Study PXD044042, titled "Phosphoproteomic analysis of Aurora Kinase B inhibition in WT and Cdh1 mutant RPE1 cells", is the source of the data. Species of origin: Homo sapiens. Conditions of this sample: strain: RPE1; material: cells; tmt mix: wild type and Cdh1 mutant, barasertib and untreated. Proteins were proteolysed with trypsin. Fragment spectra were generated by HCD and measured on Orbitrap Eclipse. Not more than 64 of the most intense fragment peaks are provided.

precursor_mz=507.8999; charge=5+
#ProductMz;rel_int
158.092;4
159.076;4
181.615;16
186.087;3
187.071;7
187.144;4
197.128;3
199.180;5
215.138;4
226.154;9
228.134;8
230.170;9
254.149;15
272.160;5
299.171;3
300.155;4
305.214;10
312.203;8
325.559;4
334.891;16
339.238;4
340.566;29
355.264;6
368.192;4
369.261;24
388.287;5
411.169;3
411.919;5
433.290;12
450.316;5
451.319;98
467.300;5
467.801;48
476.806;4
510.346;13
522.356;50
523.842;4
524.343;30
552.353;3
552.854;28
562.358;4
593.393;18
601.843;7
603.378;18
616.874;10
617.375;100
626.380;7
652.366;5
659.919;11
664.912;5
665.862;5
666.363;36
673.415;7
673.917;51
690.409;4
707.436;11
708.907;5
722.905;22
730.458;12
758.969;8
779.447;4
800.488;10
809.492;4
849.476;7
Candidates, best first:
* [TMTpro]-K[TMTpro]QS[Phospho]LGELIGTLNAAK[TMTpro], 0.99
Mods: a TMTpro tag on the N-terminus, a TMTpro tag on K1, phosphorylation on S3 and a TMTpro tag on K15; Molecular formula: C91[13C]21H195N22[15N]6O34P; Mass error: -0.9 ppm; Matched intensity: 73%; Bonds covered: 10 of 14; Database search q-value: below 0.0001; Protein: Triosephosphate isomerase (TPI1, P60174); Organism: Homo sapiens; Observed mass: 2534.463 Da
Fragment ions: y1 451.319, y2 522.356, y3 593.393, y4 707.436, b1²⁺ 369.261, b2²⁺ 433.290, b5²⁺ 601.843, b6²⁺ 666.363, b7²⁺ 722.905, b8²⁺ 779.447, y4-NH3 690.409, b3-H3PO4²⁺ 467.801, b4-H3PO4²⁺ 524.343, b5-H3PO4²⁺ 552.854, b6-H3PO4²⁺ 617.375, b7-H3PO4²⁺ 673.917, b8-H3PO4²⁺ 730.458, b9-H3PO4²⁺ 758.969, b10-H3PO4²⁺ 809.492, b10-H2O²⁺ 849.476, int NA-CO 158.092, int GT 159.076, int NA 186.087, int GE 187.071, int TL-CO 187.144, int TL-H2O 197.128, int TL 215.138, int LN 228.134, int IGT-H2O 254.149, int IGT 272.160, int LNA 299.171, int LGE 300.155, intact tag 305.214